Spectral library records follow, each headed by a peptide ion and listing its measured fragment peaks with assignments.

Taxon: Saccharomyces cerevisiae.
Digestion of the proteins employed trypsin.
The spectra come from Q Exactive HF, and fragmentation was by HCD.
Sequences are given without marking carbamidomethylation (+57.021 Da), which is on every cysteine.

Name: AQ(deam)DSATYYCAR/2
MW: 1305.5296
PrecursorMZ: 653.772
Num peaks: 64
102.055 38
110.072 5
112.087 5 immonium R-NH3
115.087 5
120.081 5
127.087 4
129.102 21
136.076 23 immonium Y
147.114 6
155.082 30
158.092 7 y1-NH3
159.076 6 internal SA
173.092 100 a2
175.071 8 internal DS-CO
175.119 33 y1
185.056 9 internal DS-H2O
199.071 5
201.087 66 b2
203.066 15 internal DS
219.869 35
219.895 7
227.066 7
227.104 8
232.075 7 internal CA
237.124 8 internal TY-CO
242.114 5
245.077 13 internal Q(deam)D
246.156 10 y2
256.093 16
265.120 5 internal TY
274.099 5
296.087 6
314.099 8
316.114 22 b3
318.145 5
324.101 7 internal YC
339.131 6
340.169 5
357.141 10
367.124 5
375.151 5 a4
385.135 12 b4-H2O
389.159 14 y3-NH3
403.148 6 b4
406.187 22 y3
428.179 4 internal TYY
498.688 5
548.736 5
552.221 14 y4-NH3
562.237 4
562.735 6
569.251 55 y4
606.246 7
732.314 61 y5
789.339 5
816.331 5 y6-NH3
833.361 82 y6
886.389 5 y7-H2O
904.396 42 y7
905.412 17
973.407 7
991.426 35 y8
1088.443 12 y9-H2O
1106.457 52 y9
Chance of being right: 98%

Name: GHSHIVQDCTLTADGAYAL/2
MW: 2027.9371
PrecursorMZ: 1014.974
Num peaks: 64
145.097 13 internal TA-CO
173.055 21 internal DG
173.091 24 internal TA
187.143 18 internal TL-CO
195.087 36 b2
203.138 31 y2
207.112 78 internal AY-CO
215.138 23 internal TL
216.097 12 internal QD-CO
225.097 25 internal HS
228.133 16 internal VQ
233.127 14
235.107 73 internal AY
244.092 79 internal QD
261.120 13
282.119 21 b3
288.118 16 internal TAD
292.128 24 internal GAY
315.131 16 internal ADGA
338.181 27 internal SHI
344.156 14
359.101 12
362.167 12
391.183 16 a4
398.166 20
401.159 20
409.205 21
416.174 12
419.177 54 b4
437.712 26
450.195 16
478.191 16
497.223 13
504.268 59 a5
513.738 43
517.726 18 b9^2+
522.745 30
532.261 100 b5
559.245 30 b10-H2O^2+
568.248 39 b10^2+
579.314 32
603.337 16 a6
613.314 12 b6-H2O
615.783 13 b11-H2O^2+
624.791 19 b11^2+
631.329 85 b6
632.341 19
666.313 39 b12-H2O^2+
675.312 24 b12^2+
680.331 15
701.827 16 b13-H2O^2+
702.337 20
759.388 45 b7
796.861 16 b15^2+
874.413 57 b8
983.983 12
1026.484 15
1034.443 31 b9
1117.482 42 b10-H2O
1135.487 30 b10
1220.568 13
1230.560 20 b11-H2O
1248.572 31 b11
1331.605 17 b12-H2O
Chance of being right: 99%